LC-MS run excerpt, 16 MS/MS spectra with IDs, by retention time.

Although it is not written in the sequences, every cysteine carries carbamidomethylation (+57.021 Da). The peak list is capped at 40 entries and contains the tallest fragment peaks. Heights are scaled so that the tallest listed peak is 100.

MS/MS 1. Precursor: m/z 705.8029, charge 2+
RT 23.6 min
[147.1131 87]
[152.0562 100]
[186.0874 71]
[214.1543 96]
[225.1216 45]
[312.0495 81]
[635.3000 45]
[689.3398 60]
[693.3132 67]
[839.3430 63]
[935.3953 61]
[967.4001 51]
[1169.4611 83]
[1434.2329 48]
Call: QLSDQSCAQMDK
Reliability: 0.90
Theoretical neutral mass: 1409.5915 Da; Error: -0.2 ppm; Share of listed intensity explained: 44%; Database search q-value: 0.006; Stretches of unproven order: Q1-L2, S3-D4, S6-D11
Ions assigned:
y_1	147.1131
y_7	839.3430
y_8	967.4001
y_10	1169.4611
b_2-NH3	225.1216
a_2	214.1543

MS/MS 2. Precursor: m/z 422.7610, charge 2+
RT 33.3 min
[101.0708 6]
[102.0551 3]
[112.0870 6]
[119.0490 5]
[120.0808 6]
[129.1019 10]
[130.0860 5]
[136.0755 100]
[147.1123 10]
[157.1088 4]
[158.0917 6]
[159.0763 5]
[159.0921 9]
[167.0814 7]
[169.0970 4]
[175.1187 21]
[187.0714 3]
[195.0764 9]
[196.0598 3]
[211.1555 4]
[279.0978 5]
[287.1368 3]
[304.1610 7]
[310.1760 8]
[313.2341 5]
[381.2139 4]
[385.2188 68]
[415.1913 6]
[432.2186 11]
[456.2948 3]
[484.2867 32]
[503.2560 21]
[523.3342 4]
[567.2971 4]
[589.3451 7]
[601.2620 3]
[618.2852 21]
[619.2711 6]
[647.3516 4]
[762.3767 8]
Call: RVPVAFR
Reliability: 0.90
Theoretical neutral mass: 843.5079 Da; Error: -0.5 ppm; Share of listed intensity explained: 12%; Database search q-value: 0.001; Stretches of unproven order: R1-V2, P3-A5
Ions assigned:
y_1	175.1187
y_5	589.3451
b_5	523.3342
y_1-H2O	157.1088
y_1-NH3	158.0917
R-NH3 immonium	112.0870
F immonium	120.0808

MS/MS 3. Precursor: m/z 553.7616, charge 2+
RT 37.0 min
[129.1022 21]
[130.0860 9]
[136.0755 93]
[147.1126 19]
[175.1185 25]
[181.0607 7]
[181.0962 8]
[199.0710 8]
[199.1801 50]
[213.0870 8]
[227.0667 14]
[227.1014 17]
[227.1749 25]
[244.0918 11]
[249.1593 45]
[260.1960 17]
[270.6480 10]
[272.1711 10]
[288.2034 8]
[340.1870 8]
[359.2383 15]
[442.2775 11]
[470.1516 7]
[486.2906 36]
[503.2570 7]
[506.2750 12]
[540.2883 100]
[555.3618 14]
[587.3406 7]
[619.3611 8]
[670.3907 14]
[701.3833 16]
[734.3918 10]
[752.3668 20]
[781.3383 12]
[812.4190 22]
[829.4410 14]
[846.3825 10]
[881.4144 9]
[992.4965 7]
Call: EDQDLM[+15.9949]ALR
Reliability: 0.90
Theoretical neutral mass: 1105.5074 Da; Error: +1.1 ppm; Share of listed intensity explained: 18%; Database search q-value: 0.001; Stretches of unproven order: E1-Q3
Ions assigned:
y_1	175.1185
y_2	288.2034
y_3	359.2383
y_4	506.2750
y_5	619.3611
y_6	734.3918
y_4-CH4SO	442.2775
y_5-CH4SO	555.3618
y_6-CH4SO	670.3907
b_2-H2O	227.0667
b_4-H2O	470.1516
Probable second peptide in the scan: LYQNTPEIK/2 at m/z 553.30, with y_1 147.1126, y_2 260.1960, y_4 486.2906, y_5 587.3406, y_6 701.3833, y_7 829.4410

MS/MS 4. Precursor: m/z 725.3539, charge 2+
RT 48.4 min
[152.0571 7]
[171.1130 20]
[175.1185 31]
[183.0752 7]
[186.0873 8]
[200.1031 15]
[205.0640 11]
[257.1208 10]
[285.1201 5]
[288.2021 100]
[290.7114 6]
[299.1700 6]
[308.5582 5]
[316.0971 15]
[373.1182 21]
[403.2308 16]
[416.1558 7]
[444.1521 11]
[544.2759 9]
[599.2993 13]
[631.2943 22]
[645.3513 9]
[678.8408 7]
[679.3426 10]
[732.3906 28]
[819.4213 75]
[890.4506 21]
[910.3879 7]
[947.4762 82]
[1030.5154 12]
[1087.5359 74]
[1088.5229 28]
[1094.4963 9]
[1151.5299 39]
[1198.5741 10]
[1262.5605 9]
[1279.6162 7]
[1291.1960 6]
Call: VAQGM[+15.9949]GASSLEDLR
Reliability: 0.99
Theoretical neutral mass: 1448.6929 Da; Error: +0.2 ppm; Share of listed intensity explained: 76%; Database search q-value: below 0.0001; Stretches of unproven order: V1-A2, L10-E11
Ions assigned:
y_1	175.1185
y_2	288.2021
y_3	403.2308
y_5	645.3513
y_6	732.3906
y_7	819.4213
y_8	890.4506
y_9	947.4762
y_10	1094.4963
y_11	1151.5299
y_12	1279.6162
b_2	171.1130
b_3	299.1700
b_7	631.2943
y_10-CH4SO	1030.5154
y_11-CH4SO	1087.5359
y_12-NH3	1262.5605
internal QG	186.0873
internal AQ	200.1031
internal GM[+15.9949]	205.0640

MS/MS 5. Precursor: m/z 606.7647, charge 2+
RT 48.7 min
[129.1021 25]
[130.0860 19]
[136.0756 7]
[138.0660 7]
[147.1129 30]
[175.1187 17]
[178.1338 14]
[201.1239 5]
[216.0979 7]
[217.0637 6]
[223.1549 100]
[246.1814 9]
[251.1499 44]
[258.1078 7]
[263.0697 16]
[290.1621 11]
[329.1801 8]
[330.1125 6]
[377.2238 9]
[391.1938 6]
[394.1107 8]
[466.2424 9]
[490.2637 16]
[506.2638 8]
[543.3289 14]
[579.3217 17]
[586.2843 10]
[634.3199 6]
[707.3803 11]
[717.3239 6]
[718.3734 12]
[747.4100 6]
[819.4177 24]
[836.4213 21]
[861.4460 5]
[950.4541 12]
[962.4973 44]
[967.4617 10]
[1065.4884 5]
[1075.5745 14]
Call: M[+15.9949]DMTLDVSER
Reliability: 0.99
Theoretical neutral mass: 1211.5162 Da; Error: -1.1 ppm; Share of listed intensity explained: 20%; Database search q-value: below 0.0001; Stretches of unproven order: L5-D6, S8-E9
Ions assigned:
y_1	175.1187
y_3	391.1938
y_4	490.2637
y_6	718.3734
y_7	819.4177
y_8	950.4541
y_9	1065.4884
b_2	263.0697
b_3	394.1107
b_3-CH4SO	330.1125
Probable second peptide in the scan: HITNLQEMVK/2 at m/z 606.82, with y_1 147.1129, y_2 246.1814, b_2 251.1499, y_3 377.2238, b_4 466.2424, y_4 506.2638, b_5 579.3217, y_5 634.3199, b_6 707.3803, y_6 747.4100, b_7 836.4213, y_7 861.4460, y_8 962.4973, b_8 967.4617, y_9 1075.5745

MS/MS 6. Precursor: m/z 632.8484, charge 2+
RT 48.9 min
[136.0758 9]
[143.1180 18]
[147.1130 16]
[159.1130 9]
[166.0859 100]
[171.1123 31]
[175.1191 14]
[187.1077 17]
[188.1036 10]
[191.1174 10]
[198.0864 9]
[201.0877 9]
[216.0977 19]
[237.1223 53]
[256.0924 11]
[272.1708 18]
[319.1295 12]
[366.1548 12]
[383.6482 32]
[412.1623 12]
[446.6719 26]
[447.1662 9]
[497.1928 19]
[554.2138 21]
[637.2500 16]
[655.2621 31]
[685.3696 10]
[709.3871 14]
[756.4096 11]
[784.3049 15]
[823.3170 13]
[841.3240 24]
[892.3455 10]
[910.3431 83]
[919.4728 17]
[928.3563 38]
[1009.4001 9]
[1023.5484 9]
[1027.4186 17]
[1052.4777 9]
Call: LGAGGTVSAAYVAK
Reliability: 0.90
Theoretical neutral mass: 1263.6823 Da; Error: -0.0 ppm; Share of listed intensity explained: 12%; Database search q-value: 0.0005; Stretches of unproven order: L1-G2, G4-V7, S8-A13
Ions assigned:
y_1	147.1130
y_7	709.3871
y_11	1023.5484
b_2	171.1123
a_2	143.1180
Y immonium	136.0758

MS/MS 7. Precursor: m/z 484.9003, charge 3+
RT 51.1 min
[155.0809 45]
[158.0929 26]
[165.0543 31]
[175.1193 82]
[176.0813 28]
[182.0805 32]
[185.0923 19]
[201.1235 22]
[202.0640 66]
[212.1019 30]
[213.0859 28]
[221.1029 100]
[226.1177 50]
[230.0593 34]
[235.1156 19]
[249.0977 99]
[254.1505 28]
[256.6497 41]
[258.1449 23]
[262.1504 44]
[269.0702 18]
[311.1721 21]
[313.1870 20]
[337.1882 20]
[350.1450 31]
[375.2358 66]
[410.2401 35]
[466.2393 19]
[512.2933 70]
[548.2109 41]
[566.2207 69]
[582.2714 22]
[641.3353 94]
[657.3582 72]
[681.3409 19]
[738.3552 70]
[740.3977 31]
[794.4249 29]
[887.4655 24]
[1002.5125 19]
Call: [-17.0265]-QHTTDFVEHISR
Reliability: 0.99
Theoretical neutral mass: 1451.6793 Da; Error: -0.2 ppm; Share of listed intensity explained: 51%; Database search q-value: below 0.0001; Stretches of unproven order: Q1-H2, T4-D5
Ions assigned:
y_1	175.1193
y_2	262.1504
y_3	375.2358
y_4	512.2933
y_4^2	256.6497
y_5	641.3353
y_6	740.3977
y_7	887.4655
b_2	249.0977
b_3	350.1450
b_5	566.2207
y_1-NH3	158.0929
b_5-H2O	548.2109
a_2	221.1029
internal IS	201.1235

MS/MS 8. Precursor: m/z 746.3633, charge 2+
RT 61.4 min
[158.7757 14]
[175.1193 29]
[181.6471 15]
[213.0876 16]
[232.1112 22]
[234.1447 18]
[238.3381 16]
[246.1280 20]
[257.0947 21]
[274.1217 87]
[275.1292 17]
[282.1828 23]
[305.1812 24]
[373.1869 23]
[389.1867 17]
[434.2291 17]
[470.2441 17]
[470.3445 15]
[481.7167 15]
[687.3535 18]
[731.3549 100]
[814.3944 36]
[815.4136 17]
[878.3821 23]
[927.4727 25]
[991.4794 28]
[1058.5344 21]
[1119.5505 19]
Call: LCVQIM[+15.9949]PEAEASK
Reliability: 0.99
Theoretical neutral mass: 1490.7109 Da; Error: +0.8 ppm; Share of listed intensity explained: 62%; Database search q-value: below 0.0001; Stretches of unproven order: L1-C2, P7-A9, S12-K13
Ions assigned:
y_2	234.1447
y_3	305.1812
y_4	434.2291
y_7	731.3549
y_8	878.3821
y_9	991.4794
y_10	1119.5505
b_2	274.1217
b_3	373.1869
y_8-CH4SO	814.3944
y_9-CH4SO	927.4727
a_2	246.1280
internal QIM[+15.9949]	389.1867

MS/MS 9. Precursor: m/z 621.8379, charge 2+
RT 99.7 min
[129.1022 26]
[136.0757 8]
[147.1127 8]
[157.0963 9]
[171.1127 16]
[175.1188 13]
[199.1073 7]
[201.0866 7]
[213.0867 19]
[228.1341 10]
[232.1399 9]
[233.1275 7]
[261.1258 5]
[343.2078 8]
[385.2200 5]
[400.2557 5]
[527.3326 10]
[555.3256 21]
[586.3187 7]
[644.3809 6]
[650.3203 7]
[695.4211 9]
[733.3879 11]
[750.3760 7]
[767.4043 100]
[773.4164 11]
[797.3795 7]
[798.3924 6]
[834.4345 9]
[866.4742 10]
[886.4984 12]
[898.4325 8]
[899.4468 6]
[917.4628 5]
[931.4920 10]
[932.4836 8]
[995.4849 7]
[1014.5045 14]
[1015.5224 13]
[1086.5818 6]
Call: GVAELEEALGVR
Reliability: 0.99
Theoretical neutral mass: 1241.6616 Da; Error: -0.3 ppm; Share of listed intensity explained: 20%; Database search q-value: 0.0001; Stretches of unproven order: G1-V2, E7-V11
Ions assigned:
y_1	175.1188
y_6	644.3809
y_7	773.4164
y_8	886.4984
y_10	1086.5818
b_2	157.0963
b_3	228.1341
a_2	129.1022

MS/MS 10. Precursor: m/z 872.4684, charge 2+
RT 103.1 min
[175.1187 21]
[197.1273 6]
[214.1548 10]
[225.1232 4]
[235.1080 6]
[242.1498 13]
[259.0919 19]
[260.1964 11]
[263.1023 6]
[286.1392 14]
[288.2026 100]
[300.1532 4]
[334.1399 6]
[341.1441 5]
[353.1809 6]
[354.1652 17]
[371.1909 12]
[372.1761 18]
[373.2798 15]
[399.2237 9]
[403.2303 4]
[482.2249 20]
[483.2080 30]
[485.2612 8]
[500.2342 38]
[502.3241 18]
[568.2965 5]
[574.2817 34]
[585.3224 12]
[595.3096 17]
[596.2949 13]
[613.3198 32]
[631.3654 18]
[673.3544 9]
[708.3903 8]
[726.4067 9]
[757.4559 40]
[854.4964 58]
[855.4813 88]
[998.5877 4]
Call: DFAANQVVLIVPQDSK
Reliability: 0.90
Theoretical neutral mass: 1742.9203 Da; Error: +1.1 ppm; Share of listed intensity explained: 9%; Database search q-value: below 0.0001; Stretches of unproven order: D1-F2, A4-V7, V8-I10, P12-K16
Ions assigned:
y_5	574.2817
y_6	673.3544
y_9	998.5877
b_2	263.1023
b_3	334.1399
a_2	235.1080

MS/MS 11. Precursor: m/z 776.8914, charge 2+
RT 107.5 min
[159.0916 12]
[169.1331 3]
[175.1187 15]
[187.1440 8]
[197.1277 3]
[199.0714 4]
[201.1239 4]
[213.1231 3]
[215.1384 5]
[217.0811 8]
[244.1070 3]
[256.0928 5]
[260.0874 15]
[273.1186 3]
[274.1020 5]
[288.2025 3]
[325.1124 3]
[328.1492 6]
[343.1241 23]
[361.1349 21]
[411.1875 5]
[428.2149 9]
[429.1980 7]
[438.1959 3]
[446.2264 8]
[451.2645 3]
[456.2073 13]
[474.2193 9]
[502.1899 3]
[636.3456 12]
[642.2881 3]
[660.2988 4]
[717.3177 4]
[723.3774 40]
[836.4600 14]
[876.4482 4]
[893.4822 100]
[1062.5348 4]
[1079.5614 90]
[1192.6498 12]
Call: SGDTLWGISGQYLR
Reliability: 0.99
Theoretical neutral mass: 1551.7682 Da; Error: +0.1 ppm; Share of listed intensity explained: 91%; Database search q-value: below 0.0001; Stretches of unproven order: S1-D3, G10-Q11
Ions assigned:
y_1	175.1187
y_2	288.2025
y_3	451.2645
y_5	636.3456
y_6	723.3774
y_7	836.4600
y_8	893.4822
y_9	1079.5614
y_10	1192.6498
b_3	260.0874
b_4	361.1349
b_5	474.2193
b_6	660.2988
b_7	717.3177
y_8-NH3	876.4482
y_9-NH3	1062.5348
b_4-H2O	343.1241
b_5-H2O	456.2073
b_6-H2O	642.2881
a_5	446.2264
internal TL-CO	187.1440
internal TL-H2O	197.1277
internal DT-H2O	199.0714
internal IS	201.1239
internal TL	215.1384
internal DT	217.0811
internal WG	244.1070
internal GDT-H2O	256.0928
internal SGQ	273.1186
internal GDT	274.1020
W immonium	159.0916

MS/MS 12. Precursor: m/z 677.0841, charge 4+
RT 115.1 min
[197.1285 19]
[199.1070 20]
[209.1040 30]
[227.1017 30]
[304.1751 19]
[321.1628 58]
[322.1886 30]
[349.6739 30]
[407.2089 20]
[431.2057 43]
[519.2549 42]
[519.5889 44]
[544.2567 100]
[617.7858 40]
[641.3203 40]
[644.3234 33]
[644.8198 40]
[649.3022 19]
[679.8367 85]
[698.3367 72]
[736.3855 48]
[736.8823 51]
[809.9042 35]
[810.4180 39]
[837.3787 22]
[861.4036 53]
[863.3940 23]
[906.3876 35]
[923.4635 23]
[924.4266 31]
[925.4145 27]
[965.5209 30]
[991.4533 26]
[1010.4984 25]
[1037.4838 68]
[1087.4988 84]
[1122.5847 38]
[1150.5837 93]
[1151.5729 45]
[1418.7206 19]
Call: RYAESTESLIHALFPEYGPHMTR
Reliability: 0.99
Theoretical neutral mass: 2704.3068 Da; Error: +0.2 ppm; Share of listed intensity explained: 76%; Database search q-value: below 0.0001; Stretches of unproven order: R1-E7, S8-L9, P15-E16, M21-R23
Ions assigned:
y_3	407.2089
y_4	544.2567
y_5	641.3203
y_5^2	321.1628
y_6	698.3367
y_6^2	349.6739
y_7	861.4036
y_7^2	431.2057
y_9	1087.4988
y_10^2	617.7858
b_7	837.3787
b_9	1037.4838
b_9^2	519.2549
b_10	1150.5837
b_11^2	644.3234
b_12^2	679.8367
b_13^2	736.3855
b_14^2	809.9042
b_8-H2O	906.3876
a_10	1122.5847
internal PE-CO	199.1070
internal HA	209.1040
internal PE	227.1017
internal IHA	322.1886
b_11^2 isotope	644.8198
b_13^2 isotope	736.8823

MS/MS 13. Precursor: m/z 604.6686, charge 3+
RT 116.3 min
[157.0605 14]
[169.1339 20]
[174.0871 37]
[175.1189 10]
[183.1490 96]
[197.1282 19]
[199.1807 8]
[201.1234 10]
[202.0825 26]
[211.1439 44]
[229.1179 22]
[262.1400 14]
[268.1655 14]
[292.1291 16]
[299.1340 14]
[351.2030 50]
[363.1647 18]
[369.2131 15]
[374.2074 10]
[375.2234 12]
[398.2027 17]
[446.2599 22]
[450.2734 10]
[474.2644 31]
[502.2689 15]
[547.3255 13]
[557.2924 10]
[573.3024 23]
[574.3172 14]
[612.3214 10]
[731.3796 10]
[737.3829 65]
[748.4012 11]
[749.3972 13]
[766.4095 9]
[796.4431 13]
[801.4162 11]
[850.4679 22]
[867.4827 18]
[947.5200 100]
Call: NSPVPIGTVPIYQALDK
Reliability: 0.99
Theoretical neutral mass: 1810.9829 Da; Error: +0.6 ppm; Share of listed intensity explained: 80%; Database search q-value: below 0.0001; Stretches of unproven order: N1-S2, P5-T8, D16-K17
Ions assigned:
y_2	262.1400
y_3	375.2234
y_4	446.2599
y_5	574.3172
y_6	737.3829
y_7	850.4679
y_8	947.5200
y_8^2	474.2644
b_2	202.0825
b_3	299.1340
b_4	398.2027
b_8	766.4095
y_5-NH3	557.2924
b_8-H2O	748.4012
a_2	174.0871
internal PV-CO	169.1339
internal PI-CO	183.1490
internal PV	197.1282
internal TV	201.1234
internal PI	211.1439
internal LD	229.1179
internal PIG	268.1655
internal YQ	292.1291
internal YQA	363.1647
internal PIGT	369.2131
internal PIY	374.2074
internal PIYQ	502.2689
internal PIYQA	573.3024

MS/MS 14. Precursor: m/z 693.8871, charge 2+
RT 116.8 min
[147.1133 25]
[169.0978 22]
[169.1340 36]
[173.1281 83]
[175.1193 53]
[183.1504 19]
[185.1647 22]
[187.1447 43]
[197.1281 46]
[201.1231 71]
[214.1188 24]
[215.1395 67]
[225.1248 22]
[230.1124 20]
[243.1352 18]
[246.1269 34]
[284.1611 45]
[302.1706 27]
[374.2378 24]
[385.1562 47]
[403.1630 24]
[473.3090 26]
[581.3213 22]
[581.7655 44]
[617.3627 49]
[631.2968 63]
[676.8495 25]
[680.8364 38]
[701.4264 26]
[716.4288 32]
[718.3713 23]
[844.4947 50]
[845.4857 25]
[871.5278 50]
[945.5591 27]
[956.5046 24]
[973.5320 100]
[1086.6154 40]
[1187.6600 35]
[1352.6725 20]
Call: ELCLGLEVVNIK
Reliability: 0.99
Theoretical neutral mass: 1385.7588 Da; Error: +0.6 ppm; Share of listed intensity explained: 22%; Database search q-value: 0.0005; Stretches of unproven order: E1-L2, G5-L6, E7-V8, N10-I11
Ions assigned:
y_1	147.1133
y_3	374.2378
y_4	473.3090
y_6	701.4264
y_8	871.5278
b_2	243.1352
b_3	403.1630
b_2-H2O	225.1248
b_3-H2O	385.1562
a_2	215.1395

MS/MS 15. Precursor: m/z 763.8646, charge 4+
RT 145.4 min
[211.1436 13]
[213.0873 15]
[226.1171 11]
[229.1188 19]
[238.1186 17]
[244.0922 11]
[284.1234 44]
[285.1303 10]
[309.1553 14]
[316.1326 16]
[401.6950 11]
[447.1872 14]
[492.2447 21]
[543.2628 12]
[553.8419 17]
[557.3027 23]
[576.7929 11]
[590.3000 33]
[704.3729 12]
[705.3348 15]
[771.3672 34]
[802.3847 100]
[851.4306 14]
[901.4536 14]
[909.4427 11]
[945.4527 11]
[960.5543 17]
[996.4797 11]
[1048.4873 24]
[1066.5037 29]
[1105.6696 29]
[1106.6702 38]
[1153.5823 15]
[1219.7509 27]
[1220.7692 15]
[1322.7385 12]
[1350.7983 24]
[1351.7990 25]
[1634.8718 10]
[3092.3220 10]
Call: LDFTFHFSAPPGYQLDPAM[+15.9949]VPDWAASR
Reliability: 0.90
Theoretical neutral mass: 3051.4225 Da; Error: +2.2 ppm; Share of listed intensity explained: 39%; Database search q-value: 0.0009; Stretches of unproven order: L1-D2, F3-A9, P11-A18, W23-R27
Ions assigned:
y_5	590.3000
y_6	705.3348
y_7	802.3847
y_7^2	401.6950
y_8	901.4536
y_9	1048.4873
y_17^2	945.4527
b_2	229.1188
b_9	1066.5037
internal DPA	284.1234
internal PAM[+15.9949]	316.1326

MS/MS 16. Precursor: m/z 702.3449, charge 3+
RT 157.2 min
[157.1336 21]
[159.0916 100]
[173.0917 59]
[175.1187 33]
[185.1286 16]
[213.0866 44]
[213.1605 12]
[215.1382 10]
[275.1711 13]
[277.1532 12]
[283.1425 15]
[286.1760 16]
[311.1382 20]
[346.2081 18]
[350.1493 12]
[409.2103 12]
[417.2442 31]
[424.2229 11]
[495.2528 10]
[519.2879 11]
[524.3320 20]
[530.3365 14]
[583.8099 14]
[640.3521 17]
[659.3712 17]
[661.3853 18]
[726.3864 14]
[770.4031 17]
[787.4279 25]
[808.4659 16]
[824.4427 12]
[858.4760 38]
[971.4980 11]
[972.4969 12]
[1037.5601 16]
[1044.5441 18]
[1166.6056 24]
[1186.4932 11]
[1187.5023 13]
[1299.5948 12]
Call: GSQFYLAMYWAQELAAQK
Reliability: 0.90
Theoretical neutral mass: 2104.0088 Da; Error: +1.9 ppm; Share of listed intensity explained: 35%; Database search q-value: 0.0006; Stretches of unproven order: G1-Y9, E13-L14, Q17-K18
Ions assigned:
y_2	275.1711
y_3	346.2081
y_4	417.2442
y_6	659.3712
y_7	787.4279
y_8	858.4760
y_9	1044.5441
y_7-NH3	770.4031
internal FYL	424.2229
W immonium	159.0916

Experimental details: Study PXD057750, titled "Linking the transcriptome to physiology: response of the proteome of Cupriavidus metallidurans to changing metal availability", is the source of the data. Sample species: Cupriavidus metallidurans CH34. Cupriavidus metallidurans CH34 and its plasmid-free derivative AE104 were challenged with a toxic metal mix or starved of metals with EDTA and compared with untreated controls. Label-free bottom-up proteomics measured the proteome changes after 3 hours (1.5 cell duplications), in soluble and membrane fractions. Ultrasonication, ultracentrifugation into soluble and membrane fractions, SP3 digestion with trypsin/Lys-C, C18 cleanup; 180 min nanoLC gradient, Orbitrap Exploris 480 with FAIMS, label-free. The peptides come from proteins digested with trypsin. How were the spectra acquired? On Orbitrap Exploris 480, using HCD.